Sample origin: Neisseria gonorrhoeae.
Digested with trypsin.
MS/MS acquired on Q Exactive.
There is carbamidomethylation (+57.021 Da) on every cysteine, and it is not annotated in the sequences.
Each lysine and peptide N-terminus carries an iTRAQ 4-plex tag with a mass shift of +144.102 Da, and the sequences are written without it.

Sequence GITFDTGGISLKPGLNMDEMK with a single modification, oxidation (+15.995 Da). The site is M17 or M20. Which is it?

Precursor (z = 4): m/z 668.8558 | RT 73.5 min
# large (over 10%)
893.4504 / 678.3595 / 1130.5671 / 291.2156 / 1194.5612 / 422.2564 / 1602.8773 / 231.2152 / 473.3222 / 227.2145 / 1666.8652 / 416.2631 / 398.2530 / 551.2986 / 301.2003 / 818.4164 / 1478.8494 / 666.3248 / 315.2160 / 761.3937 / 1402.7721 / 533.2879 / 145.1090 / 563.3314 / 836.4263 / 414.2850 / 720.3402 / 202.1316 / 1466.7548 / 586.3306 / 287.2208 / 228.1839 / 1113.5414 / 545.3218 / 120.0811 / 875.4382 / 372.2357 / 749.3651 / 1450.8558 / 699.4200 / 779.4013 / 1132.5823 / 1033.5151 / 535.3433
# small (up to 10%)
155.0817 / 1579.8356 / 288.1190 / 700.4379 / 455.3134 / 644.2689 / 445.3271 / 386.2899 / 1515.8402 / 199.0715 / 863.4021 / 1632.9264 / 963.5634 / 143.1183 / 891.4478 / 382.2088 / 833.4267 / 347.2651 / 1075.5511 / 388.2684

The site that agrees with y2 at 422.2564, y3 at 551.2986 and y4 at 666.3248 is M17 and not M20. The modified site is M17, giving GITFDTGGISLKPGLNM[+15.9949]DEMK.

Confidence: very strong
Peak identities:
291.2156 y1
422.2564 y2
551.2986 y3
666.3248 y4
1194.5612 y9
1466.7548 y10
1579.8356 y11
1666.8652 y12
202.1316 b1
315.2160 b2
416.2631 b3
563.3314 b4
678.3595 b5
779.4013 b6
836.4263 b7
893.4504 b8
1478.8494 b12
1632.9264 b14
533.2879 y3-H2O
749.3651 y5-CH4SO
863.4021 y6-CH4SO
1033.5151 y8-CH4SO
1130.5671 y9-CH4SO
1515.8402 y11-CH4SO
1602.8773 y12-CH4SO
398.2530 b3-H2O
545.3218 b4-H2O
761.3937 b6-H2O
818.4164 b7-H2O
875.4382 b8-H2O
1075.5511 b10-H2O
287.2208 a2
388.2684 a3
1450.8558 a12
155.0817 PG internal
382.2088 PGLN internal
386.2899 LK internal
455.3134 SLK-H2O internal
473.3222 SLK internal
644.2689 PGLNM[+15.9949]D internal
120.0811 Imm-F
145.1090 intact tag